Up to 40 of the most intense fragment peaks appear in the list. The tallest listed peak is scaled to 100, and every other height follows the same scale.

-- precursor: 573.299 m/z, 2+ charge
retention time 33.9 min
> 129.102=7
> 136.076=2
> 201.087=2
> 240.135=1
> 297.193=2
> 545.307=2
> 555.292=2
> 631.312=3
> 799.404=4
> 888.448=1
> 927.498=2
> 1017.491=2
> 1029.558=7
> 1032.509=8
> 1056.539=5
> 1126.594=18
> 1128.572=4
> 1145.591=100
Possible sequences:
  KEMELPAKEA [90%]
Modifications: none
Matched intensity: 70%
Bonds covered: 6 of 9
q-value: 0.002
Protein: Plectin (PLEC, Q15149)
Location: 462-471
Taxon: Homo sapiens
Observed mass: 1144.583 Da
Order not shown by the fragments: M3-L5, P6-A7
Assigned peaks:
ion	m/z
prec	1145.591
b9	1056.539
b7	799.404
b5	631.312
y2-H2O	201.087
b8	927.498
y9	1017.491
y8	888.448
b2-H2O	240.135

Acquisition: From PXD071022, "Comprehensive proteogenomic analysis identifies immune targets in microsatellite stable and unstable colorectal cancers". Sample species: Homo sapiens. Sample conditions: material: primary tumor tissue (large intestine); clinical group: colorectal adenocarcinoma; extract: HLA class I peptides (W6/32 immunoprecipitation). Digestion enzyme: none used. Instrument: Orbitrap Ascend.